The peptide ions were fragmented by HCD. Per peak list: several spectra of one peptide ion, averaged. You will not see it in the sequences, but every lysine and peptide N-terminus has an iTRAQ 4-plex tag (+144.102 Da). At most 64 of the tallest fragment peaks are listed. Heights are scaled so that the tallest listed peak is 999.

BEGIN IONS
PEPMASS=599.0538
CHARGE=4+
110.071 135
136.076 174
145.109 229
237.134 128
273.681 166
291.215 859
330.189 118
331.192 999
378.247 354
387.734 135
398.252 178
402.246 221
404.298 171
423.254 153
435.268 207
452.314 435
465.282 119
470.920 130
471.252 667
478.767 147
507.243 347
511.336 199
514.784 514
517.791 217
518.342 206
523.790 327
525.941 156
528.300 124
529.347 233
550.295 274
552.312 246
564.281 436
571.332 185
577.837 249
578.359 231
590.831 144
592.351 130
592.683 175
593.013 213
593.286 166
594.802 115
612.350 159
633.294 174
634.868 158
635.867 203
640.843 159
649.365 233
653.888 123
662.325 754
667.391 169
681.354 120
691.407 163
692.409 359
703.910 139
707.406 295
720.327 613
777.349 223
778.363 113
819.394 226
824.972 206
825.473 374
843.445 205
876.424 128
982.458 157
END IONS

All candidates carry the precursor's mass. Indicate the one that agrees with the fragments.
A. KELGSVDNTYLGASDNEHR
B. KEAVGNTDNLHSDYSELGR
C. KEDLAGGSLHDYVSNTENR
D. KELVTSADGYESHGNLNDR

Option C: KEDLAGGSLHDYVSNTENR.

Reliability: 99%
Fragment assignments:
imm(H)	110.071
imm(Y)	136.076
cleaved tag	145.109
b2++	273.681
b3++	331.192
b4++	387.734
b5++	423.254
b11+++	471.252
b8-H2O++	514.784
b8++	523.790
b9-H2O++	571.332
prec-NH3++++	594.802
y5	633.294
y6	720.327
y7	819.394
y8	982.458